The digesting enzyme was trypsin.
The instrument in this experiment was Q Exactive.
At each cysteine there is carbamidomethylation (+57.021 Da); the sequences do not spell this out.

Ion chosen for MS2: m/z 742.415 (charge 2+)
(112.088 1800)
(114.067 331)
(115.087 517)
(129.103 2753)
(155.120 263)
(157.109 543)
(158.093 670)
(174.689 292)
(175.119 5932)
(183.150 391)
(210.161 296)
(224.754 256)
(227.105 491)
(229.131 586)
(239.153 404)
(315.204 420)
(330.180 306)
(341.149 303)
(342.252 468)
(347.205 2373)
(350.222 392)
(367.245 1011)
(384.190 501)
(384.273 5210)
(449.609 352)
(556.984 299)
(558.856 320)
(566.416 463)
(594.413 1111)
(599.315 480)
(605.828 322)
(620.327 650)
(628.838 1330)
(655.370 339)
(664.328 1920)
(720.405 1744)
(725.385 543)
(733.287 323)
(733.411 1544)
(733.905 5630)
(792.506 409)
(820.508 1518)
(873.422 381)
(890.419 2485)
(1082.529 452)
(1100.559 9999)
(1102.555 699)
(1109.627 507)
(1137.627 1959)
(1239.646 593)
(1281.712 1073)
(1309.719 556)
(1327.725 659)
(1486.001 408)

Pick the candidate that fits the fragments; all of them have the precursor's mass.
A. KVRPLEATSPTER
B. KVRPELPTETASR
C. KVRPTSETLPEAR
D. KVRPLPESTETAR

Answer: D

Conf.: 99%
Identified fragments: immonium R-NH3 at 112.088, y1-H2O at 157.109, y1-NH3 at 158.093, y1 at 175.119, b2-H2O at 210.161, PE internal at 227.105, y2-NH3 at 229.131, y3-NH3 at 330.180, y3 at 347.205, b3-NH3 at 367.245, b3 at 384.273, a5 at 566.416, b5 at 594.413, y11-NH3++ at 620.327, y11++ at 628.838, b12++ at 655.370, y6 at 664.328, p-H2O++ at 733.411, p-NH3++ at 733.905, b7 at 820.508, y8 at 890.419, y10 at 1100.559, b10 at 1137.627, y11-NH3 at 1239.646, a12 at 1281.712, b12 at 1309.719